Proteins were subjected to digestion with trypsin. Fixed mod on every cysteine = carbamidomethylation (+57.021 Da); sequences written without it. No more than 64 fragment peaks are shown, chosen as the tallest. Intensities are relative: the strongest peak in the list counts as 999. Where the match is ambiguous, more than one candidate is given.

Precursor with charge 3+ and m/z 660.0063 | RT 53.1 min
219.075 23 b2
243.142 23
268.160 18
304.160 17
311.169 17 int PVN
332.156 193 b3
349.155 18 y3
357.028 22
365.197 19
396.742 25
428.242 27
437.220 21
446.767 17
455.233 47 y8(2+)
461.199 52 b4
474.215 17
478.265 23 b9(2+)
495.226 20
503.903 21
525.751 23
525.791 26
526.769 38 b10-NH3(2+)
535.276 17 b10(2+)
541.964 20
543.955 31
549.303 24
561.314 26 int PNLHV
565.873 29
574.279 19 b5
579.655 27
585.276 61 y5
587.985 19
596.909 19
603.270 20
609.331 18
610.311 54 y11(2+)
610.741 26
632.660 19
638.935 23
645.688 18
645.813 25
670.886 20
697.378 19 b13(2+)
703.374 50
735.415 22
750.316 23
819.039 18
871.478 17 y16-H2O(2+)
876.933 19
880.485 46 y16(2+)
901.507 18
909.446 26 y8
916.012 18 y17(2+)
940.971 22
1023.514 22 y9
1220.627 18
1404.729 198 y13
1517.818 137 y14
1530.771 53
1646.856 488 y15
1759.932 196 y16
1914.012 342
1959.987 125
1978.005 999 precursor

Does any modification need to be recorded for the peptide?
Affirmative: oxidation on M1.

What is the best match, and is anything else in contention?
M[Oxidation]AIELGKPVNPNLHVGIC (prob. 99%)

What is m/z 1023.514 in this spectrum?
What appears at m/z 1023.514 is y9, namely the last 9 residues (NPNLHVGIC), charge 1+.

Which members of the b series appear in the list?
b2, b3, b4, b5, b9, b10 and b13.

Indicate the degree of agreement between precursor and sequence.
theoretical_mz=660.0131; error=-10.4 ppm.